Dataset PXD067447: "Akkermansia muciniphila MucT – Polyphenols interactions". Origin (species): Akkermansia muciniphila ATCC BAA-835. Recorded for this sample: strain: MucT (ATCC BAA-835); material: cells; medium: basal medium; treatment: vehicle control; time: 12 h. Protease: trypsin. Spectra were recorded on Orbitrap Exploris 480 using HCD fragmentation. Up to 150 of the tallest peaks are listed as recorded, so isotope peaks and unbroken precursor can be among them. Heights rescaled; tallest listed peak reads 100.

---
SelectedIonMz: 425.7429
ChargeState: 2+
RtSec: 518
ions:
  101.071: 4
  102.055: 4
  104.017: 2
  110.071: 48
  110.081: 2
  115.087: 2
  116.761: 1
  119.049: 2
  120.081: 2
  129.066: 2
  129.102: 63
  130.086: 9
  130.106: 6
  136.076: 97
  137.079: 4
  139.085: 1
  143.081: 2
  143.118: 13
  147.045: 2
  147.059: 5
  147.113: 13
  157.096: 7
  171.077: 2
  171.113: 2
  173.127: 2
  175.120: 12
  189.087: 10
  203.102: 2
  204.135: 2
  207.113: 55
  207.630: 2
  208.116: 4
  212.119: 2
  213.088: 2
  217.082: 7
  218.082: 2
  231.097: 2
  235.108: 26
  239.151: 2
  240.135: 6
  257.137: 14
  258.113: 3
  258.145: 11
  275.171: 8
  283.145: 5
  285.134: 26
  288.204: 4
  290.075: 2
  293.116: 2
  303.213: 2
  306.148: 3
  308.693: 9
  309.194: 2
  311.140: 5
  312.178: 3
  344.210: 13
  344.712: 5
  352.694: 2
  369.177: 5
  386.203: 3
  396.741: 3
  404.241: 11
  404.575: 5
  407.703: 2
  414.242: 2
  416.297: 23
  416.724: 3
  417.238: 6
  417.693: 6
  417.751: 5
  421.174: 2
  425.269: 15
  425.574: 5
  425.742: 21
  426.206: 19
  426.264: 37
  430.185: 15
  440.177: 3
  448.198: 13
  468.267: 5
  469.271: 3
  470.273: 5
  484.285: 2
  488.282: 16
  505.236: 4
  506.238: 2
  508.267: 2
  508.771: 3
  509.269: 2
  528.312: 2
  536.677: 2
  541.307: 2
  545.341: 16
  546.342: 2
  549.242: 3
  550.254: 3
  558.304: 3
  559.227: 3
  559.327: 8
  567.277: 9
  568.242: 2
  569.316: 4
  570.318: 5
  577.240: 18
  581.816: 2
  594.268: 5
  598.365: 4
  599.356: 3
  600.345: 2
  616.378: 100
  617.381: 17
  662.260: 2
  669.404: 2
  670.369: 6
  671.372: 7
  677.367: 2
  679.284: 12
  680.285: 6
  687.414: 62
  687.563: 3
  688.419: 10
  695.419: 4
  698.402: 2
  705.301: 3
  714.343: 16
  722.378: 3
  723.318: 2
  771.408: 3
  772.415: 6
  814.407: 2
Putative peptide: YAAEIRK - firm, 99%
Mods: none
Monoisotopic mass: 849.4709 Da
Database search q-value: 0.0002
Observed mass: 849.471 Da
Labelled peaks: 102.06 (E immonium), 115.09 (internal AA-CO), 129.10 (y1-H2O), 130.09 (y1-NH3), 130.11 (y1-H2O+i), 136.08 (Y immonium), 137.08 (Y immonium+i), 143.08 (internal AA), 147.11 (y1), 207.11 (a2), 208.12 (a2+i), 235.11 (b2), 303.21 (y2), 306.15 (b3), 308.69 (y5(2+)), 309.19 (y5(2+)+i), 344.21 (y6(2+)), 344.71 (y6(2+)+i), 352.69 (b6(2+)), 416.30 (y3), 425.74 (precursor(2+)), 470.27 (internal AEIR), 528.31 (y4-NH3), 545.34 (y4), 546.34 (y4+i), 598.37 (y5-H2O), 599.36 (y5-NH3), 616.38 (y5), 617.38 (y5+i), 669.40 (y6-H2O), 687.41 (y6), 688.42 (y6+i)